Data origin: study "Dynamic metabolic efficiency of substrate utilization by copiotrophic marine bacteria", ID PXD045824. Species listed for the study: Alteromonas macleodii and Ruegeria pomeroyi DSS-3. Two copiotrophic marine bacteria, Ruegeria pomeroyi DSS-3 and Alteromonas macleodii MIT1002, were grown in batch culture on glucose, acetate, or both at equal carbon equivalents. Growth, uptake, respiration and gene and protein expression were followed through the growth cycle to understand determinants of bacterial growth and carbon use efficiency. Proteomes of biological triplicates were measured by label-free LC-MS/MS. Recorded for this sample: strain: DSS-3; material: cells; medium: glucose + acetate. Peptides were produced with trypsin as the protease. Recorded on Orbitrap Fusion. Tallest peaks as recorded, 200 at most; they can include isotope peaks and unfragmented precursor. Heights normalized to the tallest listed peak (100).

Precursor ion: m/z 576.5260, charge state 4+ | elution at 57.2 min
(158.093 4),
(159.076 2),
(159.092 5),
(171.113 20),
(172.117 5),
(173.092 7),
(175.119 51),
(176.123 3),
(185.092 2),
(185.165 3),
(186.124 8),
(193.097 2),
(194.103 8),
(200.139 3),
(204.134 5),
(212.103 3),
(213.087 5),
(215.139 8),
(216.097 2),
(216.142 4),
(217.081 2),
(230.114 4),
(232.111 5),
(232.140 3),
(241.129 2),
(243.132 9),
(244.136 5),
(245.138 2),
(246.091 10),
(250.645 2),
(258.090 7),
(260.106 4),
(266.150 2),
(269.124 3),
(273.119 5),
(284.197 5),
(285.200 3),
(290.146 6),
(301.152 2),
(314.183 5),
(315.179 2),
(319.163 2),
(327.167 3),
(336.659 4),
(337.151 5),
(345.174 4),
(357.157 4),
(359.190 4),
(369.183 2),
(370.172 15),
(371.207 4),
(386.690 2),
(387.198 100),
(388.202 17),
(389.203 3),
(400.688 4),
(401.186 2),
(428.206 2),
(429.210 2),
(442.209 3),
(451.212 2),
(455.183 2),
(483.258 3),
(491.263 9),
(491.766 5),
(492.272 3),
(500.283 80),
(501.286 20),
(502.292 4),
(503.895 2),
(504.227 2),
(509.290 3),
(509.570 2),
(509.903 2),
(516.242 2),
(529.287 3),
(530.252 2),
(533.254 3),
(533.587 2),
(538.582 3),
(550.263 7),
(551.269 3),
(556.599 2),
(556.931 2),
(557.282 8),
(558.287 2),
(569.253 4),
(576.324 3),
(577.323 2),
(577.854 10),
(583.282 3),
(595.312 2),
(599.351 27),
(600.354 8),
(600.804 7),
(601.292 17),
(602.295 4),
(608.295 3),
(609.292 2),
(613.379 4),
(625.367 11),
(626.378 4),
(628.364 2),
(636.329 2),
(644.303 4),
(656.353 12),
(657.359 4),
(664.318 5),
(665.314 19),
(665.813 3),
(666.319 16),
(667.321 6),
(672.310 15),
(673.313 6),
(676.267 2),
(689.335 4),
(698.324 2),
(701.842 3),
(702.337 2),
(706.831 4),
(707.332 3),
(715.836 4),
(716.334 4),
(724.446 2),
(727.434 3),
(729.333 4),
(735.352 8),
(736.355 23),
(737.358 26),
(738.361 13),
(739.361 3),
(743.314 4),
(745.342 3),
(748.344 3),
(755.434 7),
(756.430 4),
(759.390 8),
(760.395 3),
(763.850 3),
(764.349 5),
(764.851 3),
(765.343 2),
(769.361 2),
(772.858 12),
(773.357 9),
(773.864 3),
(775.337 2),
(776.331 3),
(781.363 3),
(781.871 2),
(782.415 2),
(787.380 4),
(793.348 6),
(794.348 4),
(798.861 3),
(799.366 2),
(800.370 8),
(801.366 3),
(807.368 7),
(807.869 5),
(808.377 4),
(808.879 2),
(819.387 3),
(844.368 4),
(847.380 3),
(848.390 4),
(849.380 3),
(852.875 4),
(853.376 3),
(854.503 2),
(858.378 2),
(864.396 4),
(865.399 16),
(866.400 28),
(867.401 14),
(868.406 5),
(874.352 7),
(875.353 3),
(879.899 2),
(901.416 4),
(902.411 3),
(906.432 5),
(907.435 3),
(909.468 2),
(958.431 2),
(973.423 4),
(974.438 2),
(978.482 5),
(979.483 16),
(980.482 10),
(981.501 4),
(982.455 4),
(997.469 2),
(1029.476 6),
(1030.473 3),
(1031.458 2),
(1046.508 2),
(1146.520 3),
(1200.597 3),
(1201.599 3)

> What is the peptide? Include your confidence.
AGGKGWDQTGAKGDTNC(cam)VIPDR (confidence 99%)

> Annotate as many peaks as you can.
[(387.198, "y3"), (500.283, "y4"), (175.119, "y1"), (599.351, "y5"), (501.286, "y4 13C"), (665.314, "b14^2"), (388.202, "y3 13C"), (865.399, "y16-NH3^2"), (672.310, "b7"), (370.172, "y3-NH3"), (772.858, "b16^2"), (773.357, "b16^2 13C"), (759.390, "y6"), (186.124, "int GK"), (194.103, "y3^2"), (800.370, "b8"), (557.282, "b6"), (600.354, "y5 13C"), (673.313, "b7 13C"), (1029.476, "b11"), (290.146, "y2"), (232.111, "int C(cam)V-CO"), (273.119, "y2-NH3"), (213.087, "int PD"), (764.349, "b16-NH3^2"), (159.092, "imm W"), (314.183, "b4"), (158.093, "a3"), (852.875, "b17^2"), (715.836, "b15^2"), (371.207, "b5"), (336.659, "b7^2"), (400.688, "b8^2"), (716.334, "b15^2 13C"), (901.416, "b9"), (260.106, "int C(cam)V"), (844.368, "b17-NH3^2"), (230.114, "int QT"), (502.292, "y4 13C2"), (706.831, "b15-H2O^2"), (773.864, "b16^2 13C2"), (1030.473, "b11 13C"), (853.376, "b17^2 13C"), (483.258, "y4-NH3"), (902.411, "b9 13C"), (763.850, "b16-H2O^2"), (176.123, "y1 13C"), (212.103, "int QT-H2O"), (200.139, "int AK"), (701.842, "y13^2"), (665.813, "b14^2 13C"), (707.332, "b15-H2O^2 13C"), (760.395, "y6 13C"), (764.851, "b16-NH3^2 13C"), (801.366, "b8 13C"), (529.287, "a6"), (389.203, "y3 13C2"), (442.209, "b9-H2O^2"), (1146.520, "y10"), (558.287, "b6 13C"), (451.212, "b9^2"), (159.076, "int TG"), (702.337, "y13^2 13C"), (250.645, "y4^2"), (185.092, "int PD-CO"), (401.186, "b8^2 13C"), (217.081, "int DT"), (216.097, "int TN"), (301.152, "int KGD"), (428.206, "y7-H2O^2"), (958.431, "b10")]

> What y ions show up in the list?
y1, y2, y3, y4, y5, y6, y10 and y13.

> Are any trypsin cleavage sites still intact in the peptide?
The chain stayed uncut after K4 and K12, which makes 2.